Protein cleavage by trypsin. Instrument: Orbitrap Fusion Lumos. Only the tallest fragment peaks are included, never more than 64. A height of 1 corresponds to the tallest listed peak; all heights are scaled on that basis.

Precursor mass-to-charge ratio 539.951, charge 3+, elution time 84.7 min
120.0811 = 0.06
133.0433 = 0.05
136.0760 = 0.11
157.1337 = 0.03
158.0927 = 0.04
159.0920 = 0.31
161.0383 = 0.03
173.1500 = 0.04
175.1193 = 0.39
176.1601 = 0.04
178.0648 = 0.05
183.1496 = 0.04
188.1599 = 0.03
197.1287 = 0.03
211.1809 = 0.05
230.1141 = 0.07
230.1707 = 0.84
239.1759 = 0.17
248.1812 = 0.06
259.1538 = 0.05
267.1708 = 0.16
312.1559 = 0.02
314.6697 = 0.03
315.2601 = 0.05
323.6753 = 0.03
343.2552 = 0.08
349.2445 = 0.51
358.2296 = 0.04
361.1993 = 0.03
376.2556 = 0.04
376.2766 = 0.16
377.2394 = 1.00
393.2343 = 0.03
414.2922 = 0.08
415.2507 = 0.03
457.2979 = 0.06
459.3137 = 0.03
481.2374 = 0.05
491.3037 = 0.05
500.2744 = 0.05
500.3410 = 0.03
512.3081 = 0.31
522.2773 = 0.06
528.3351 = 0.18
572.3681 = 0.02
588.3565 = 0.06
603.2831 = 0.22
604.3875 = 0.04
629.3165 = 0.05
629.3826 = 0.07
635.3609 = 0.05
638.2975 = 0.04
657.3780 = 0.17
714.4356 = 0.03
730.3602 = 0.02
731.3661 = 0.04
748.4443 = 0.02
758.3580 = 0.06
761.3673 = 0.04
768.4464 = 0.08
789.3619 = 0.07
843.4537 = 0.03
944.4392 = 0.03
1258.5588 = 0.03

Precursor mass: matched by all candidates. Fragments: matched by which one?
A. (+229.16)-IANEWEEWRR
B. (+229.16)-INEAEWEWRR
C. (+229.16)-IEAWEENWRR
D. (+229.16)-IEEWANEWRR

A, peptide (+229.16)-IANEWEEWRR. How many b and y ions match? 10 for A, 8 for B, 4 for C and 5 for D.

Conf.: very high, 99%
Peak labels: 158.0927 = y1-NH3; 159.0920 = imm. W; 175.1193 = y1; 230.1707 = whole tag; 259.1538 = y3++; 314.6697 = y4-H2O++; 315.2601 = a1; 323.6753 = y4++; 343.2552 = b1; 414.2922 = b2; 481.2374 = y6++; 500.2744 = y3-NH3; 500.3410 = a3; 528.3351 = b3; 629.3165 = y4-NH3; 629.3826 = a4; 638.2975 = y9++; 657.3780 = b4; 758.3580 = y5-NH3; 843.4537 = b5; 944.4392 = y6-NH3; 1258.5588 = y9-NH3